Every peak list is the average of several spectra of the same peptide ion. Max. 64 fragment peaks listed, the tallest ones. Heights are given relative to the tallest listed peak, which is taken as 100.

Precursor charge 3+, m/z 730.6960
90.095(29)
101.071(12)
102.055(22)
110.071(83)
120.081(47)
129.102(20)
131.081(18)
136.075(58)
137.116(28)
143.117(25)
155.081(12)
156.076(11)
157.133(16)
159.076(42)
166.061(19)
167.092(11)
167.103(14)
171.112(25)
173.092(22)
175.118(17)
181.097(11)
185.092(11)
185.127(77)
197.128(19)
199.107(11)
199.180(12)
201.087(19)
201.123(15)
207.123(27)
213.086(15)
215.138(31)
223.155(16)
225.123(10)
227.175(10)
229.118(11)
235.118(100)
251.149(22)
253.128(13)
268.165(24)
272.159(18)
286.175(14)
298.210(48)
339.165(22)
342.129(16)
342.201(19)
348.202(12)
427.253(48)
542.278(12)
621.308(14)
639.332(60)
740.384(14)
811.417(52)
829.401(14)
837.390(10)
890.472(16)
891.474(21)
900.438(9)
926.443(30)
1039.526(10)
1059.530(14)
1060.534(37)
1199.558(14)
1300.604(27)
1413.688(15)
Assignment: TGLEAAPHLTC(+57.02)IDATPDELR(+10.01)
Match probability: 99%
Lower-ranked matches: -
Mods: carbamidomethylation on C11 and a heavy SILAC label on R20 | Formula: C86[13C]6H150N22[15N]4O33S | Calculated mass: 2189.0662 Da | Explained intensity: 41% | From protein: 5,10-methylenetetrahydrofolate reductase (metF, P0AEZ1)
Matched peaks: 110.07: H immonium, 185.13: y1, 639.33: y5, 811.42: y7, 298.21: y2, 427.25: y3, 159.08: b2, 926.44: y8, 1300.60: y11, 102.06: E immonium, 131.08: a2, 272.16: b3, 342.13: int(PDE), 890.47: b9, 1413.69: y12, 740.38: y6, 1199.56: y10, 348.20: int(PHL), 542.28: y4, 1039.53: y9

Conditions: The sample was prepared from Escherichia coli. Fragmentation type: HCD.